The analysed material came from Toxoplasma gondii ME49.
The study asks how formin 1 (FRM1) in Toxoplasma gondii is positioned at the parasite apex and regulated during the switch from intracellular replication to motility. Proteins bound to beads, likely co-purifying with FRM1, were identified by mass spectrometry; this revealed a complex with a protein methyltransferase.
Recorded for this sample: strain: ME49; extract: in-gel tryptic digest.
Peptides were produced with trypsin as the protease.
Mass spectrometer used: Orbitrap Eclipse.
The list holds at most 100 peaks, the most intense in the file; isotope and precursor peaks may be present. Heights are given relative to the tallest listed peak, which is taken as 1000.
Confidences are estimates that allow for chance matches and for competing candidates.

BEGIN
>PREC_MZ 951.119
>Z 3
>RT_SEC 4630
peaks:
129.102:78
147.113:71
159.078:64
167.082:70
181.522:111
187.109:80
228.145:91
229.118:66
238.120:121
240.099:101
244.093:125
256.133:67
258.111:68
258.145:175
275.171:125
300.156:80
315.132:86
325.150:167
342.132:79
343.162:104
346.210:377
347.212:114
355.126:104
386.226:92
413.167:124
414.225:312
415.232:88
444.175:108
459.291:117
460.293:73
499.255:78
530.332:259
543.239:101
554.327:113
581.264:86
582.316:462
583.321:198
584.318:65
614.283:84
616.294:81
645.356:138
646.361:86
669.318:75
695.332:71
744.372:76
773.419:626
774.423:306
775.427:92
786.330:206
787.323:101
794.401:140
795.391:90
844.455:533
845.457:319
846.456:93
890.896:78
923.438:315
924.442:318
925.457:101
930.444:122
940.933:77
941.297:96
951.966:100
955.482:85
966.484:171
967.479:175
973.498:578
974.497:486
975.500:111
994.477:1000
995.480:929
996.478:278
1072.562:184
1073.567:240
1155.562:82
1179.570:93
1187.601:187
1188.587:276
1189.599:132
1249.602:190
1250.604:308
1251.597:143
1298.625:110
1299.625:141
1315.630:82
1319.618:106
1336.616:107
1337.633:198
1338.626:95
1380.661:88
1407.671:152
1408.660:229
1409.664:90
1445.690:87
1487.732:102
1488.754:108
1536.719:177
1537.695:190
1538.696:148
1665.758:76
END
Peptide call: RAWPAPDEAPSASAEQDVEAGADALAQK [almost certain]
Modified residues: none | Theoretical neutral mass: 2850.3420 Da | Share of listed intensity explained: 73% | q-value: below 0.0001 | Protein: Aromatic and large neutral amino acid transporter 5-3 (ApiAT5-3, A0A7J6K338) | Position in protein: 279-306
Interpreted peaks: b9 (994.477); b9 iso1 (995.480); y8 (773.419); y10 (973.498); y9 (844.455); y10 iso1 (974.497); b5 (582.316); y3 (346.210); y9 iso1 (845.457); b8 iso1 (924.442); b8 (923.438); b3 (414.225); y8 iso1 (774.423); b9 iso2 (996.478); y5 (530.332); y11 iso1 (1073.567); b5 iso1 (583.321); b12 (1249.602); y12 (1187.601); y11 (1072.562); b15 (1536.719); y2-NH3 (258.145); a9 iso1 (967.479); a9 (966.484); b14 (1407.671); y13-NH3 iso1 (1299.625); b7 (794.401); y6 (645.356); QD internal (244.093); y2 (275.171); APDE internal (413.167); y4 (459.291); y3 iso1 (347.212); y10 iso2 (975.500); y13-NH3 (1298.625); AEQD internal (444.175); b13 (1336.616); b13-NH3 (1319.618); QDV internal (343.162); EQ-H2O internal (240.099); PSASAE internal (543.239); y9 iso2 (846.456); a3 (386.226); y8 iso2 (775.427); b2 (228.145); b3 iso1 (415.232); y6 iso1 (646.361); b11-NH3 2+ (581.264); AGAD internal (315.132); y10-H2O (955.482); y13 (1315.630); b12-H2O 2+ (616.294); VEA internal (300.156); PDE internal (342.132); y1-H2O (129.102); y4 iso1 (460.293); b14-H2O 2+ (695.332); y1 (147.113); EQ internal (258.111); VE internal (229.118); SA internal (159.078)